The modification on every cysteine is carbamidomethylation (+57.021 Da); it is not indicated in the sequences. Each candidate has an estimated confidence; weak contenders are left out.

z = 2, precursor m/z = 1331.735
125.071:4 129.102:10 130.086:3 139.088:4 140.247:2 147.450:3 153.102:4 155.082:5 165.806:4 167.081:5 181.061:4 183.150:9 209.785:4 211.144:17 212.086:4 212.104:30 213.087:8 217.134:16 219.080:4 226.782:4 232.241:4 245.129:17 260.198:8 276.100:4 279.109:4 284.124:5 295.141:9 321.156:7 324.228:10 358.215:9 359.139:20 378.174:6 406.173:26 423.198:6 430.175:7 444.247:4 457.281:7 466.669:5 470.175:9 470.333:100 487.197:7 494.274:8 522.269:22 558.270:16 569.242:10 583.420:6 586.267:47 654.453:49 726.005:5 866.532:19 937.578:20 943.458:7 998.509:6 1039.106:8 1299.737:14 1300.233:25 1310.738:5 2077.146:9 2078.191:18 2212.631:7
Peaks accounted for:
ion	m/z
y2 +LK	260.198
y4 +PL	470.333
y5 +L	583.420
y6 +A	654.453
y8 +PD	866.532
y9 +A	937.578
y19++	1039.106
b2 +PN	212.104
b3 +M[Oxidation]	359.139
b4 +A	430.175
b5 +G	487.197
b6 +V	586.267
b9 +PFL	943.458
y1-H2O	129.102
y1-NH3	130.086
b3-CH4SO	295.141
b5-CH4SO	423.198
b5-NH3	470.175
b6-CH4SO	522.269
b6-NH3	569.242
a6	558.270
precursor-CH4SO++	1299.737
internal LP-CO	183.150
internal LP	211.144
internal PD	213.087
internal PF-CO	217.134
internal M[Oxidation]A	219.080
internal PF	245.129
internal M[Oxidation]AG	276.100
internal APD	284.124
internal LPL	324.228
internal PFL	358.215
internal VPFL	457.281
precursor-CH4SO++ isotope	1300.233
Candidate: PNM[Oxidation]AGVPFLVLANKQEAPDALPLLK
Confidence in the match: 99%
Mods: oxidation on M3; Calculated monoisotopic mass: 2661.4564 Da; Cleavages seen: 12 of 24; Protein match: ADP-ribosylation factor-like protein 11 (ARL11, Q969Q4); Protein positions: 110-134; Neutral mass: 2661.455 Da

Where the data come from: Taxonomy: Homo sapiens. Fragmentation by HCD.